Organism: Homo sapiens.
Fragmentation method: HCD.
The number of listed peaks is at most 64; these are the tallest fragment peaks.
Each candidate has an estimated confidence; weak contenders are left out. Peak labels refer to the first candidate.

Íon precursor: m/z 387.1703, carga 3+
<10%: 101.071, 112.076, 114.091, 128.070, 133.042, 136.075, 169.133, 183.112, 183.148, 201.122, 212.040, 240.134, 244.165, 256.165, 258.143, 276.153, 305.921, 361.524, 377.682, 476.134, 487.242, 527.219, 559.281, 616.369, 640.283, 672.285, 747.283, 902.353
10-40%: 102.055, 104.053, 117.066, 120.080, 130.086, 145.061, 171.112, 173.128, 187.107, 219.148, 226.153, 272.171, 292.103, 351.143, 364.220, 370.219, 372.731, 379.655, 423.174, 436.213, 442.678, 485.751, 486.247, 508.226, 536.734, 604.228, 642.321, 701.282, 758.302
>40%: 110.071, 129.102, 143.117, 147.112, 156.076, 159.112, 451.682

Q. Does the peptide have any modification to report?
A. Yes, carbamidomethylation on C9 and carbamidomethylation on C10.

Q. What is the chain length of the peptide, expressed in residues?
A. The peptide has 11 residues.

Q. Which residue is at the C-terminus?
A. H, histidine.

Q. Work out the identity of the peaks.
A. 156.08 = y1 | 476.13 = y3 | 604.23 = y4 | 701.28 = y5 | 351.14 = y5^2+ | 758.30 = y6 | 379.66 = y6^2+ | 423.17 = y7^2+ | 902.35 = y8 | 451.68 = y8^2+ | 508.23 = y9^2+ | 536.73 = y10^2+ | 145.06 = b2 | 258.14 = b3 | 442.68 = y8-H2O^2+ | 240.13 = b3-H2O | 117.07 = a2 | 143.12 = internal GL-CO | 171.11 = internal GL | 226.15 = internal PK | 110.07 = immonium H | 133.04 = immonium C(cam)

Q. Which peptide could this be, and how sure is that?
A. {"SGLGSGPKC[Carbamidomethyl]C[Carbamidomethyl]H": "near certain"}